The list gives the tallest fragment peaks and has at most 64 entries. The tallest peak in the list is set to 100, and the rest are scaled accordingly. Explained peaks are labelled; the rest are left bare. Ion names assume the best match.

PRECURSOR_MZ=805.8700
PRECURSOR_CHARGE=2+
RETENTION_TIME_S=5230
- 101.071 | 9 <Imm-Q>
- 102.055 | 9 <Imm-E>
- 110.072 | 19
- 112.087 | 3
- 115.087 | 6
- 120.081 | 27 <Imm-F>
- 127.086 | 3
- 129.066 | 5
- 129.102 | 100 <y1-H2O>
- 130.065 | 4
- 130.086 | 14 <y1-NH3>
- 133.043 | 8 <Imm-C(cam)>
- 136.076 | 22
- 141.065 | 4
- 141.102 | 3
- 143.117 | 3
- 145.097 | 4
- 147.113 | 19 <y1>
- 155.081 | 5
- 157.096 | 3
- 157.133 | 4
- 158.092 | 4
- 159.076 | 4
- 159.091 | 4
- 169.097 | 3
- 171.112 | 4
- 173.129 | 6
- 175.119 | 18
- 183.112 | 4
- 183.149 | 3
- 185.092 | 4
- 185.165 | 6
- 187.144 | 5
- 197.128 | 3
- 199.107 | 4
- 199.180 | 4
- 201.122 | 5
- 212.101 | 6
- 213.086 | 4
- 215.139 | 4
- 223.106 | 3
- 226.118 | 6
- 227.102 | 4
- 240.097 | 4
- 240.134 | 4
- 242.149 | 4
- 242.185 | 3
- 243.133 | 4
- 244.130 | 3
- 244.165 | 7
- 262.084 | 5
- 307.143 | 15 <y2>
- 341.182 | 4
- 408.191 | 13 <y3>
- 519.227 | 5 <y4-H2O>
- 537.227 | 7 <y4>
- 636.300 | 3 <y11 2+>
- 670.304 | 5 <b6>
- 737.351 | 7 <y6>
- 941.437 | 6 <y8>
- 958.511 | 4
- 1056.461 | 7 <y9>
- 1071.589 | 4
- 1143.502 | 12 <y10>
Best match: (pyro)-QDIKSDGFSIETC(cam)K - high, 99%
Mods: cyclisation to pyroglutamate on the N-terminus and carbamidomethylation on C13
Elemental formula: C68H107N17O26S
Calculated mass: 1609.7294 Da
Backbone bonds with an ion: 9 of 13
Protein's organism: Homo sapiens
Observed mass: 1609.725 Da
Order not shown by the fragments: Q1-I3, G7-F8, S9-I10

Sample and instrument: Species: Homo sapiens. The sample: material: peripheral blood mononuclear cells; treatment: inflammatory stimulation; extract: cytoplasmic protein fraction; method: Q Exactive, shotgun LC-MS/MS. Proteins were proteolysed with trypsin. Spectra were acquired by HCD fragmentation.